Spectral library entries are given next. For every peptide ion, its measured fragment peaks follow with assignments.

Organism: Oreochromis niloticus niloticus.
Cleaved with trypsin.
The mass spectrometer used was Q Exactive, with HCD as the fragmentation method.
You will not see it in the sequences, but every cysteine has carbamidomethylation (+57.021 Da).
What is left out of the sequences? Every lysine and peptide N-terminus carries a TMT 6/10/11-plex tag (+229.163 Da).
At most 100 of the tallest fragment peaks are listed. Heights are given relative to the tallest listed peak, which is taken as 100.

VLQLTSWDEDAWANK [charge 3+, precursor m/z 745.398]
'101.0712' '3' "immonium Q"
'102.0553' '4' "immonium E"
'104.0531' '5'
'110.0714' '7'
'115.0544' '2'
'117.0572' '2'
'120.0809' '12'
'132.0807' '13'
'136.0757' '5'
'141.1020' '2'
'159.0916' '100' "immonium W"
'170.0599' '6'
'171.0764' '2'
'173.1497' '4'
'175.1189' '5'
'176.1596' '2'
'183.1487' '2'
'185.0922' '2'
'186.1527' '2'
'187.0864' '5'
'188.1595' '3'
'199.0711' '2'
'213.0867' '6'
'217.0813' '4' "int DE-CO"
'226.1182' '2'
'227.0659' '2' "int DE-H2O"
'230.1287' '4' "int AW-CO"
'230.1699' '47' "tag ion"
'245.0765' '7' "int DE"
'246.1236' '4' "int SW-CO"
'248.1804' '7'
'258.1236' '4' "int AW"
'270.1084' '3'
'274.1182' '6' "int SW"
'285.0869' '6'
'285.6935' '2'
'296.1241' '3'
'301.2432' '6' "a1"
'302.1136' '4' "int WD"
'313.2434' '3'
'314.1345' '4'
'329.2384' '13' "b1"
'330.2697' '2'
'343.2534' '2'
'360.1033' '5' "int DED"
'365.7075' '4' "y4-NH3^2"
'376.2754' '34' "y1"
'389.1455' '3' "int SWD"
'392.7595' '3'
'427.2712' '3'
'442.3224' '11' "b2"
'444.2652' '5'
'473.2915' '4' "y2-NH3"
'473.3282' '4'
'488.2542' '2'
'489.3147' '2'
'489.3585' '2'
'490.3185' '33' "y2"
'492.2642' '3'
'523.3445' '2'
'529.1560' '2'
'542.3859' '2' "a3"
'544.3289' '3' "y3-NH3"
'546.1843' '2' "int WDED"
'560.3576' '7'
'561.3558' '45' "y3"
'570.3810' '23' "b3"
'586.4124' '15'
'591.3322' '3'
'601.3370' '3'
'620.3972' '3'
'655.4733' '3' "a4"
'657.4478' '2'
'673.4470' '4'
'683.4651' '19' "b4"
'700.4087' '4'
'702.4093' '4'
'704.4193' '5'
'714.4335' '2'
'740.4869' '2'
'747.4346' '16' "y4"
'766.5029' '3' "b5-H2O"
'771.4447' '6'
'772.4462' '7'
'784.5132' '16' "b5"
'818.4664' '4' "y5"
'853.5344' '8' "b6-H2O"
'870.5082' '5'
'871.5433' '13' "b6"
'888.4916' '2'
'933.4963' '3' "y6"
'970.5764' '3'
'1001.5516' '3'
'1002.5553' '4'
'1003.5579' '5'
'1039.6101' '3' "b7-H2O"
'1057.6204' '2' "b7"
'1172.6472' '4' "b8"
'1416.7177' '6' "b10"
'1487.7620' '3' "b11"
Conf.: near certain, 99%

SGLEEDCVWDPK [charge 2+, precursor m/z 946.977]
'102.0557' '1' "immonium E"
'104.4464' '3'
'110.0721' '4'
'133.0433' '1' "immonium C(cam)"
'136.0762' '1'
'138.0556' '5'
'155.0819' '1'
'156.1236' '1'
'159.0924' '2' "immonium W"
'168.0660' '1'
'169.0980' '1'
'171.0771' '1'
'173.1504' '3'
'175.1196' '4'
'175.1570' '6'
'186.1537' '3'
'188.1604' '4'
'197.1293' '2'
'201.1245' '1'
'204.0875' '3'
'229.1666' '2'
'230.1706' '49' "tag ion"
'230.1821' '1'
'242.1147' '2'
'248.1821' '4'
'274.3311' '1'
'289.2074' '1' "a1"
'317.2039' '5' "b1"
'333.2174' '3'
'353.1441' '1'
'361.2115' '10'
'374.2249' '3' "b2"
'376.2766' '22' "y1"
'432.2487' '14'
'446.2451' '1'
'459.3132' '4' "a3"
'472.3295' '3'
'473.3300' '100' "y2"
'487.3102' '5' "b3"
'495.2192' '1'
'507.3188' '3'
'517.3392' '3'
'536.7371' '1'
'537.2400' '1'
'545.3337' '16'
'545.7412' '6'
'554.7455' '3'
'571.3429' '1'
'581.2621' '6'
'588.3576' '5' "y3"
'596.3607' '2'
'616.3549' '5' "b4"
'640.7867' '1'
'658.4171' '9'
'662.3199' '3'
'666.2957' '4'
'701.8865' '8'
'710.8167' '1'
'711.3883' '2'
'745.3957' '4' "b5"
'749.4214' '4'
'774.4415' '1' "y4"
'786.4777' '7'
'860.4192' '11' "b6"
'861.4766' '4'
'878.4619' '3'
'892.4122' '4'
'914.5320' '3'
'930.9998' '2'
'931.5034' '9'
'939.5107' '8'
'940.0147' '80'
'965.4926' '7'
'992.4579' '1' "a7"
'996.0460' '3'
'1001.5682' '1'
'1007.4341' '4'
'1020.4556' '6' "b7"
'1091.5138' '1'
'1093.5514' '5'
'1108.4930' '1'
'1119.5165' '5' "b8"
'1179.5267' '2'
'1204.5691' '2'
'1221.6069' '4'
'1244.6426' '3'
'1305.5972' '2' "b9"
'1334.6946' '7'
'1402.7689' '1'
'1420.6294' '21' "b10"
'1447.7811' '3'
'1518.8123' '4'
'1649.8497' '1'
'1695.4608' '1'
'1704.8654' '1'
'1706.8892' '1'
'1720.8623' '1'
'1721.9104' '7'
'1722.8787' '5'
'1737.8138' '3'
Conf.: near certain, 99%

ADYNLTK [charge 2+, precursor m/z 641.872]
'100.0970' '3'
'101.0712' '3'
'110.0715' '17'
'112.0871' '2'
'112.1123' '2'
'113.1092' '2'
'114.1189' '4'
'115.0866' '3'
'117.1228' '2'
'120.0809' '5'
'136.0756' '6' "immonium Y"
'143.0815' '4'
'155.1260' '2'
'156.1231' '5'
'157.1326' '2'
'158.0924' '2'
'158.1291' '2'
'169.0968' '2'
'173.1497' '6'
'175.1188' '7'
'175.1564' '5'
'176.1595' '6'
'186.1529' '6'
'188.1596' '12'
'203.1829' '1'
'218.1492' '2'
'229.1662' '4'
'230.1700' '100' "tag ion"
'247.1769' '2'
'247.1964' '3'
'248.1805' '51'
'273.2123' '10' "a1"
'275.1908' '2'
'289.2067' '2'
'301.2072' '8' "b1"
'304.1936' '2'
'313.2436' '3'
'317.2018' '3'
'343.2543' '2'
'344.2494' '3'
'345.1964' '4'
'367.2285' '2'
'376.2754' '22' "y1"
'393.2329' '1'
'416.2340' '26' "b2"
'433.2953' '2'
'447.3128' '2'
'451.3127' '1'
'473.3277' '2'
'477.3234' '11' "y2"
'526.3541' '2'
'530.2747' '2'
'535.3604' '13'
'544.2958' '1'
'544.3655' '13'
'544.8011' '2'
'570.8796' '4'
'574.3757' '2'
'579.2975' '4' "b3"
'590.4078' '6' "y3"
'597.3932' '1'
'619.8592' '2'
'632.8661' '2' "parent-H2O^2"
'633.3615' '3' "parent-NH3^2"
'655.3262' '1'
'665.3414' '2' "a4"
'693.3403' '11' "b4"
'704.4525' '5' "y4"
'711.4689' '2'
'739.4678' '4'
'778.4282' '2' "a5"
'806.4254' '5' "b5"
'867.5137' '8' "y5"
'907.4763' '3' "b6"
'914.5880' '2'
'925.4802' '2'
'982.5385' '4' "y6"
'1053.5771' '3'
'1107.5840' '2'
'1122.6151' '2'
'1123.6163' '2'
'1124.6134' '10'
'1125.6122' '15'
'1127.6177' '13'
Conf.: near certain, 99%

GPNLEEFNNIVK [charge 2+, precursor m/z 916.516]
'101.8353' '5'
'101.8907' '4'
'110.0715' '13'
'112.8308' '3'
'120.0808' '12' "immonium F"
'136.0757' '3'
'153.4206' '3'
'157.6627' '3'
'175.1185' '5'
'175.1562' '5'
'188.1599' '5'
'189.4435' '3'
'212.1029' '5' "int PN"
'230.1699' '100' "tag ion"
'248.1801' '24'
'287.1915' '18' "b1"
'335.7041' '3'
'376.2751' '65' "y1"
'428.2871' '4'
'458.2796' '4'
'475.3427' '29' "y2"
'490.1027' '3'
'498.2885' '13' "b3"
'501.0051' '4'
'573.3703' '6'
'583.3770' '13' "a4"
'585.3007' '3'
'588.4294' '4' "y3"
'611.3724' '5' "b4"
'740.4142' '15' "b5"
'773.9233' '4'
'816.5108' '6' "y5"
'869.4553' '18' "b6"
'908.0082' '18' "parent-NH3^2"
'971.7160' '3'
'1016.5300' '5' "b7"
'1084.0923' '4'
'1092.6138' '7' "y7"
'1130.5697' '11' "b8"
'1240.5182' '4'
'1244.6057' '14' "b9"
'1340.6667' '5' "b10-NH3"
'1357.6915' '14' "b10"
'1384.0236' '5'
'1457.7654' '5'
'1540.2712' '3'
'1658.8723' '5'
'1659.8969' '7'
'1673.8784' '5'
'1674.9010' '14'
'1675.9093' '23'
'1678.9116' '6'
Conf.: near certain, 99%